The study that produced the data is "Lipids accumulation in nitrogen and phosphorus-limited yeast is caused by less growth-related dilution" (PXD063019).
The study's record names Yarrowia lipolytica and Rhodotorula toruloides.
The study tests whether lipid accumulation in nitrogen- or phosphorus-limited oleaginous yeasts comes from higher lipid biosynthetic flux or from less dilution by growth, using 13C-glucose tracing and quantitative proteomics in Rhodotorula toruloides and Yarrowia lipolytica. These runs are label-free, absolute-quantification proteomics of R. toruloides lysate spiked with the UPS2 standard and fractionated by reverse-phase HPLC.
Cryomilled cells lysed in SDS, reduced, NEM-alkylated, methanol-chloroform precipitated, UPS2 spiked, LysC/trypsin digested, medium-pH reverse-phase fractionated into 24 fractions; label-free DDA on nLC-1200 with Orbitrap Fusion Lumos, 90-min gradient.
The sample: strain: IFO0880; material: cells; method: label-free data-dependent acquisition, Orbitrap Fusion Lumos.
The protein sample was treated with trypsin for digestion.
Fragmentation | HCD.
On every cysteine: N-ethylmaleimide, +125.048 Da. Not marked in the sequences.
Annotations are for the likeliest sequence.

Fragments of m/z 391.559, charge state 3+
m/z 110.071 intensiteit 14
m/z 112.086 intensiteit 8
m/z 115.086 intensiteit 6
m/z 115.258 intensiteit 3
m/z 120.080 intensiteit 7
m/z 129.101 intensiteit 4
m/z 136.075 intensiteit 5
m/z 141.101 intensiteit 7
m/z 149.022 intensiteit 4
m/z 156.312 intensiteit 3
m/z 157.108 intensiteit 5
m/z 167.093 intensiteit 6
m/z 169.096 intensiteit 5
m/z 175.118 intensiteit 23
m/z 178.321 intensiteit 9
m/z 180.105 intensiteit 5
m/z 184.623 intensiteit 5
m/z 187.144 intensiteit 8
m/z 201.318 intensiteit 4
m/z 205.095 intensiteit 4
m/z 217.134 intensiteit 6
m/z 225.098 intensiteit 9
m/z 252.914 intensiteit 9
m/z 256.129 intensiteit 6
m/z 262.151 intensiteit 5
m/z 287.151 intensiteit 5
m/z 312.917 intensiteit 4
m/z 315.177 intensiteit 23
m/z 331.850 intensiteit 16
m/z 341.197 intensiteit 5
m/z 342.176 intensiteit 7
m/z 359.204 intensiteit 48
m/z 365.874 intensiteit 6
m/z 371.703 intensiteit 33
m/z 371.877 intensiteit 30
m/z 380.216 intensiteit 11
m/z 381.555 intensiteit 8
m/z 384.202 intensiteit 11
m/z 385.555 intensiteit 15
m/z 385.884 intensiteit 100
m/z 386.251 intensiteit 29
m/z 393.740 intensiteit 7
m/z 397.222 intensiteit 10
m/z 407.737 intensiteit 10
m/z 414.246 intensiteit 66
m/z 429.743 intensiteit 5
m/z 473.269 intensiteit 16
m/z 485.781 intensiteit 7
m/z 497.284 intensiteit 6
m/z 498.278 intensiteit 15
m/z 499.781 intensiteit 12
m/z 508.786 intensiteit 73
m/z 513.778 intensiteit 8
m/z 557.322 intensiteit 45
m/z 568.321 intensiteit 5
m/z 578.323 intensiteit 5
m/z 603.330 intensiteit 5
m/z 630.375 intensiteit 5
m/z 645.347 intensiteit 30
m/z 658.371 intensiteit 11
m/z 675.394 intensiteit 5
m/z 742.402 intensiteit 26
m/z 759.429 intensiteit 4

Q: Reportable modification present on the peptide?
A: No, nothing to report.

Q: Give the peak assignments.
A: {"385.884": "parent-NH3+++", "508.786": "y9++", "414.246": "b4+", "359.204": "y3+", "371.703": "y6-NH3++", "645.347": "y5-NH3+", "386.251": "a4+", "742.402": "y6-NH3+", "315.177": "b3+", "175.118": "y1+", "473.269": "y8++", "498.278": "y4-NH3+", "385.555": "parent-H2O+++", "499.781": "b9++", "658.371": "b6+", "380.216": "y6++", "407.737": "b7++", "397.222": "b4-NH3+", "112.086": "immonium R-NH3", "120.080": "immonium F", "342.176": "y3-NH3+", "630.375": "a6+", "180.105": "y3++", "157.108": "y1-H2O+", "262.151": "y2+", "341.197": "y3-H2O+", "429.743": "y7++", "759.429": "y6+"}

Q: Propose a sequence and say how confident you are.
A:
  RASVPFRPSR	99%